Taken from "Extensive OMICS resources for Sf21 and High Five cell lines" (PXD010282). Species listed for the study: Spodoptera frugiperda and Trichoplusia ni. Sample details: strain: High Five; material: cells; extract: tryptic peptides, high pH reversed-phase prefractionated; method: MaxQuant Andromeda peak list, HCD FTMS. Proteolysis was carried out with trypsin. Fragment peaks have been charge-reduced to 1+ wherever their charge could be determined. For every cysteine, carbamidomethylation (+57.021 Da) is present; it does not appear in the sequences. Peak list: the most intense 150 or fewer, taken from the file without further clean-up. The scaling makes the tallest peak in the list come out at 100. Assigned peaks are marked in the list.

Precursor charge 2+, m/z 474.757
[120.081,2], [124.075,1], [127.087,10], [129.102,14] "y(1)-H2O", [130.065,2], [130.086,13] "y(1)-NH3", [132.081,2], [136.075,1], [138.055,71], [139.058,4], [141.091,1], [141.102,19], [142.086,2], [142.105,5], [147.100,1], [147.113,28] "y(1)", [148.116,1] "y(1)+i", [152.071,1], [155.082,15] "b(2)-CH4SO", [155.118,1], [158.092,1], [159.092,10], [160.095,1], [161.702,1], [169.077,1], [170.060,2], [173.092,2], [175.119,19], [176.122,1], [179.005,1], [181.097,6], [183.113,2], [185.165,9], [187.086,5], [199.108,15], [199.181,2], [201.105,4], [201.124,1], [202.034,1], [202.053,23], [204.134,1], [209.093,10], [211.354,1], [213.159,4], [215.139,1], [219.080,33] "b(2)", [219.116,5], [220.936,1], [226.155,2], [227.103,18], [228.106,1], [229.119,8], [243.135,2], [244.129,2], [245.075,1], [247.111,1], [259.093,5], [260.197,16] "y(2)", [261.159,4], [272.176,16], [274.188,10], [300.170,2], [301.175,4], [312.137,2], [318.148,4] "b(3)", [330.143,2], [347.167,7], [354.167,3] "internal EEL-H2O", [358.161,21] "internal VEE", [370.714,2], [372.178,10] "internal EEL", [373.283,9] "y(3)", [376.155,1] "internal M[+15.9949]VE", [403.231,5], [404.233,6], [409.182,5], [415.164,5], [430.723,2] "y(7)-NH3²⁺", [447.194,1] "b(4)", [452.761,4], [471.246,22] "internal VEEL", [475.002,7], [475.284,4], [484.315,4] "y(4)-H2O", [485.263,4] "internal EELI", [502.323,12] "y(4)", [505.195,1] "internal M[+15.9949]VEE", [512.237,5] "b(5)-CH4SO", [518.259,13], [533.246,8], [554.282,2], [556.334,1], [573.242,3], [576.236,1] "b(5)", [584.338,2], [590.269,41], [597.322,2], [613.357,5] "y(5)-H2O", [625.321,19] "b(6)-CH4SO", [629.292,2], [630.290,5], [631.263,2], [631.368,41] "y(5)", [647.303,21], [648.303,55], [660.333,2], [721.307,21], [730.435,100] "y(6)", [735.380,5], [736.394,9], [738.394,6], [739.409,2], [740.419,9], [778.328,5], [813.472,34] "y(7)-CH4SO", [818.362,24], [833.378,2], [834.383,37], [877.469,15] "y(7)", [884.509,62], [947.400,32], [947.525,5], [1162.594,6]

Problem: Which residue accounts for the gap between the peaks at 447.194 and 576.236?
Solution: The two peaks differ by 129.042; this matches glutamate (E), residue mass 129.043.

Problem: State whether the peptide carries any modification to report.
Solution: Yes. Modification(s): oxidation on M2.

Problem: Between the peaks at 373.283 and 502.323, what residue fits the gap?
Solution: Subtraction gives 129.040, which matches the residue mass of glutamate (E) (129.043).

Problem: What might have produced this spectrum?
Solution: AM[+15.9949]VEELIK
Estimated confidence: very strong

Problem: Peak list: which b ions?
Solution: b2, b3, b4 and b5.

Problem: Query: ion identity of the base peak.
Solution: That's y(6) at m/z 730.435, in other words the last 6 residues (VEELIK), charge 1+.